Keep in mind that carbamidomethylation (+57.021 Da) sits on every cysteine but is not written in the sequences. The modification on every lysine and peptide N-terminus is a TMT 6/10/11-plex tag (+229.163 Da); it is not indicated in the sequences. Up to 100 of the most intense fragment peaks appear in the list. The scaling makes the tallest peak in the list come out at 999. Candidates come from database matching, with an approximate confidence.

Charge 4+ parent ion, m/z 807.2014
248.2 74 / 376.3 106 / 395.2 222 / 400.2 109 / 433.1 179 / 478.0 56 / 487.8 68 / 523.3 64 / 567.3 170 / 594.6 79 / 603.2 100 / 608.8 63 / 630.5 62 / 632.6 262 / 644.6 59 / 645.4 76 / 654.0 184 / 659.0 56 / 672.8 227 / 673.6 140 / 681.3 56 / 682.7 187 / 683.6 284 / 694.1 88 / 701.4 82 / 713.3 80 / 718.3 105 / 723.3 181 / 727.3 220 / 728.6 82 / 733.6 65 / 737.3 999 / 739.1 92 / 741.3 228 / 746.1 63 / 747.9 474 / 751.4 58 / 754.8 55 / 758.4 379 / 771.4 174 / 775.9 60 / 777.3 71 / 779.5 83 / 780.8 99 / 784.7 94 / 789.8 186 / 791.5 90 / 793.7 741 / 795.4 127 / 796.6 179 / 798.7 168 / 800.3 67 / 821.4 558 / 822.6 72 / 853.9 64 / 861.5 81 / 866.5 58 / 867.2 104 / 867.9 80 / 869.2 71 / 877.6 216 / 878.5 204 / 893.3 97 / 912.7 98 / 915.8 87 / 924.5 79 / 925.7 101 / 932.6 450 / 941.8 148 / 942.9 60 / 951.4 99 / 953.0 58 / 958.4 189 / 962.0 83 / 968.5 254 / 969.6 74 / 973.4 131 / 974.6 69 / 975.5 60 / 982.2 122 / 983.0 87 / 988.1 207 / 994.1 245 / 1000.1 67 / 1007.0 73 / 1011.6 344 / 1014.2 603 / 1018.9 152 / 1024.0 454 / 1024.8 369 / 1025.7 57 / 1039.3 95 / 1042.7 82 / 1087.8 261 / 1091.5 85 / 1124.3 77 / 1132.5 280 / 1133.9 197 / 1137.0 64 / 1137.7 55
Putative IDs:
1. KFGYTCEQLFETMSALQKK (prob. 0.99)
Modified residues: only the fixed ones; Chemical formula: C135[13C]16H241N29[15N]4O39S2; Theoretical neutral mass: 3224.7749 Da; Matched intensity: 31%; Protein match: Serine palmitoyltransferase 1 (LCB1, P25045); Protein's organism: Saccharomyces cerevisiae
Annotation: 376.3 y1, 478.0 b4++, 632.6 y7++, 733.6 y2, 737.3 b8++, 747.9 y9++, 758.4 y15+++, 791.5 b3, 793.7 b9++, 821.4 y10++, 861.5 y3, 867.2 b10++, 877.6 y11++, 932.6 y12-H2O++, 941.8 y12++, 982.2 b12++

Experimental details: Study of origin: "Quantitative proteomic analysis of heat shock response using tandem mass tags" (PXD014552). The sample material stems from Saccharomyces cerevisiae. Fragment m/z values are accurate only to about 0.5.